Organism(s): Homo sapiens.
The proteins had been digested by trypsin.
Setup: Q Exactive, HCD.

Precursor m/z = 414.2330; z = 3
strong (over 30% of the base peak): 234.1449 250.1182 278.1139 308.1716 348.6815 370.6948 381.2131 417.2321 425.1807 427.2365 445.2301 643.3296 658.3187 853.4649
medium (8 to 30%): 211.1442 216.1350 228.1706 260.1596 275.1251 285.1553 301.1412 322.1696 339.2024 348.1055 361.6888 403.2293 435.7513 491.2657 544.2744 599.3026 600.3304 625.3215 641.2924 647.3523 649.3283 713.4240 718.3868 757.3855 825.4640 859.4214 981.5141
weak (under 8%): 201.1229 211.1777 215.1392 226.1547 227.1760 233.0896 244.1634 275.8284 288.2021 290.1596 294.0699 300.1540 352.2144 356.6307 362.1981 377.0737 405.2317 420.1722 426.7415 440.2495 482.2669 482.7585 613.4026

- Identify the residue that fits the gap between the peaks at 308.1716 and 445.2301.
  The separation is 137.0585, consistent with histidine (H) at residue mass 137.0589.

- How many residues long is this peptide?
  It contains 11 residues.

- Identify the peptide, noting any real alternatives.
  {"GIHHPTPIQIQ": 0.99}

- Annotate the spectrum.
  260.1596 = y_2+; 290.1596 = b_3-H2O+; 308.1716 = b_3+; 322.1696 = b_6++; 339.2024 = internal PIQ; 361.6888 = b_7-H2O++; 370.6948 = b_7++; 417.2321 = a_4+; 427.2365 = b_8++; 440.2495 = internal TPIQ; 445.2301 = b_4+; 491.2657 = b_9++; 625.3215 = b_6-H2O+; 643.3296 = b_6+; 853.4649 = b_8+

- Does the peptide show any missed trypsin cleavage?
  Count: 0.

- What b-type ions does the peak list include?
  b3, b4, b6, b7, b8 and b9.

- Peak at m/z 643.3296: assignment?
  Peak at m/z 643.3296, assigned b_6+: the first 6 residues (GIHHPT), charge 1+.

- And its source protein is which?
  Probable ATP-dependent RNA helicase DDX41 (DDX41, Q9UJV9), residues 200 to 210.